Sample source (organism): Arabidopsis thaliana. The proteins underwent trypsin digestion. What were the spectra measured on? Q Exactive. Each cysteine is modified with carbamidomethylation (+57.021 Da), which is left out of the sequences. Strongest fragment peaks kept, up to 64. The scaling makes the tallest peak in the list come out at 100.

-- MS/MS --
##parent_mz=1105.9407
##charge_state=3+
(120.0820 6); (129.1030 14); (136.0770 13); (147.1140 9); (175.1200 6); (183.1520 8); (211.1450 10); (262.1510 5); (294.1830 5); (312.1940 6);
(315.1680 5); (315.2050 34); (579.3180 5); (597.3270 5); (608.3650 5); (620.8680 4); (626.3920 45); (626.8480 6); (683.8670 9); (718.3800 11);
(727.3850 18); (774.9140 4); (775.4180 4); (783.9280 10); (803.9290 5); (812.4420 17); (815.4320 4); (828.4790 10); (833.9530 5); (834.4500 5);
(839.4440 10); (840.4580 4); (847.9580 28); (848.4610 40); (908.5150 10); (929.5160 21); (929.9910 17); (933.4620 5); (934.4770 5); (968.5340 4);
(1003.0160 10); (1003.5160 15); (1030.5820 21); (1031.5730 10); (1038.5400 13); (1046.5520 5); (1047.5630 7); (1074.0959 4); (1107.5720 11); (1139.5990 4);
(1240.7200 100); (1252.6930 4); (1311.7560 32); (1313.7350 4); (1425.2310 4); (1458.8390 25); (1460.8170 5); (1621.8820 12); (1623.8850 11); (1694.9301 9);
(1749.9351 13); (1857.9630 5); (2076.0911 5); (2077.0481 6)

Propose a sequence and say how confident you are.
KIIGFHGSAGGNLNSLGAYFAPLTTTTPLTPAK
Probability correct: 90%

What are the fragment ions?
120.0820 -> imm F, 129.1030 -> y1-H2O, 136.0770 -> imm Y, 147.1140 -> y1, 183.1520 -> internal PL-CO, 211.1450 -> internal PL, 294.1830 -> internal PLT-H2O, 312.1940 -> internal PLT, 315.1680 -> internal LNS, 315.2050 -> y3, 620.8680 -> y12²⁺, 626.3920 -> y6, 626.8480 -> b13²⁺, 683.8670 -> b14²⁺, 718.3800 -> b15-H2O²⁺, 727.3850 -> b15²⁺, 774.9140 -> b16-H2O²⁺, 775.4180 -> b16-NH3²⁺, 783.9280 -> b16²⁺, 803.9290 -> b17-NH3²⁺, 812.4420 -> b17²⁺, 828.4790 -> y8, 839.4440 -> b18-NH3²⁺, 847.9580 -> b18²⁺, 848.4610 -> b18²⁺ iso1, 929.5160 -> y9, 968.5340 -> b10, 1003.0160 -> b20²⁺, 1003.5160 -> b20²⁺ iso1, 1030.5820 -> y10, 1038.5400 -> b21²⁺, 1139.5990 -> b12, 1240.7200 -> y12, 1252.6930 -> b13, 1311.7560 -> y13, 1458.8390 -> y14, 1621.8820 -> y15, 1623.8850 -> b17, 1694.9301 -> b18, 1749.9351 -> y17, 1857.9630 -> b19, 2076.0911 -> b21